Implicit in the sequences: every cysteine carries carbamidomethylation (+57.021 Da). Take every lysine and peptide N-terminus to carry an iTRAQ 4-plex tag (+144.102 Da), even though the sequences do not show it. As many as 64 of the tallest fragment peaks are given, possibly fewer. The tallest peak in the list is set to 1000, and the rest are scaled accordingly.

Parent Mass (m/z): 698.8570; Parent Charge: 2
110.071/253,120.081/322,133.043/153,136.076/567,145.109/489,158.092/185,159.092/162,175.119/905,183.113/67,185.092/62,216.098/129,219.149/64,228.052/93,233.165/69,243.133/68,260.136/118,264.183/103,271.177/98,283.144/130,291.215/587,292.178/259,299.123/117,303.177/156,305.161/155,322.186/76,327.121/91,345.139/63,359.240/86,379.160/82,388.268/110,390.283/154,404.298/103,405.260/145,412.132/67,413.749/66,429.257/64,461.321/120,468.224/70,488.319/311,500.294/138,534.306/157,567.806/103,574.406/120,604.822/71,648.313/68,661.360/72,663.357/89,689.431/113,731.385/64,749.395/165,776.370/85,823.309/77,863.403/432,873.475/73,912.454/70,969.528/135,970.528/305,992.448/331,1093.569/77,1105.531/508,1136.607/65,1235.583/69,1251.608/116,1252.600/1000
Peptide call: FLESQYYFR
Posterior probability: 99%
Elemental formula: C65[13C]3H93N14[15N]O17
Mass error: +3.5 ppm
Matched intensity: 48%
Source protein: Spermatogenesis-associated protein 17 (Spata17, Q9D552)
Ions assigned: 120.08 [imm. F] | 136.08 [imm. Y] | 145.11 [tag ion] | 158.09 [y(1)-NH3] | 175.12 [y(1)] | 216.10 [internal-SQ] | 243.13 [internal-LE] | 264.18 [a(1)] | 292.18 [b(1)] | 305.16 [y(2)-NH3] | 322.19 [y(2)] | 345.14 [internal-ESQ] | 379.16 [internal-SQY] | 405.26 [b(2)] | 468.22 [y(3)-NH3] | 534.31 [b(3)] | 648.31 [y(4)] | 731.39 [b(5)-H2O] | 749.40 [b(5)] | 776.37 [y(5)] | 863.40 [y(6)] | 912.45 [b(6)] | 992.45 [y(7)] | 1105.53 [y(8)]

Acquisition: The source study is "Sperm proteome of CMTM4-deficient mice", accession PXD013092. Sample from Mus musculus. Enzymatic digestion was performed using trypsin. Instrument: Q Exactive.